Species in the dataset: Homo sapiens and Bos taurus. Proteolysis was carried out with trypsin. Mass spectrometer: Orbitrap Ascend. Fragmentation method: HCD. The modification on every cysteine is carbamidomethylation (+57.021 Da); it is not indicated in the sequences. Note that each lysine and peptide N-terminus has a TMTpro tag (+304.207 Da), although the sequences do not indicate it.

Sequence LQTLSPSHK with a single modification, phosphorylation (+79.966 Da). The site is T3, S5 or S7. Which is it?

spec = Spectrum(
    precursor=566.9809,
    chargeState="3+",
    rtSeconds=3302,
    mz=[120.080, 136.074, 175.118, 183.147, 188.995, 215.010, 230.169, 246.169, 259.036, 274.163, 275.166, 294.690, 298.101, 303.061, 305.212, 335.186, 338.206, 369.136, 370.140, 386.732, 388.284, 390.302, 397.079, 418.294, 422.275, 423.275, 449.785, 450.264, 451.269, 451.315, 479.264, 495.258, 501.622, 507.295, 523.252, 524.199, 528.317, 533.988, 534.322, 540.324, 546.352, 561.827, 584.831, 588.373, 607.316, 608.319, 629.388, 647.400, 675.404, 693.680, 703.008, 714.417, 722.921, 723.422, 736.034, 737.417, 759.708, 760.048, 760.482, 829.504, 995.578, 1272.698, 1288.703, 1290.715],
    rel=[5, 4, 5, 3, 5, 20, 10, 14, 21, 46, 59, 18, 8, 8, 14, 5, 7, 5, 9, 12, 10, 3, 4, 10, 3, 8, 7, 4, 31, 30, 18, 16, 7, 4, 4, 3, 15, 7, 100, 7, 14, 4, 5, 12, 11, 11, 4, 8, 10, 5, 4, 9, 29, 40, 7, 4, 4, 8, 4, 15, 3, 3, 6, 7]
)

Site assignment: S5 (LQTLS[Phospho]PSHK). S5, not T3, is consistent with b3 at 647.400 and b4 at 760.482. A fit to y3++ at 338.206, y4++ at 386.732 and y3 at 675.404 is obtained with S5 and not with S7.

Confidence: 0.99
Explained peaks:
294.69	y2++
305.21	cleaved tag
338.21	y3++
386.73	y4++
390.30	a1
418.29	b1
451.32	y1
534.32	parent-H3PO4+++
546.35	b2
588.37	y2
629.39	b3-H2O
647.40	b3
675.40	y3
760.48	b4
829.50	b5-H3PO4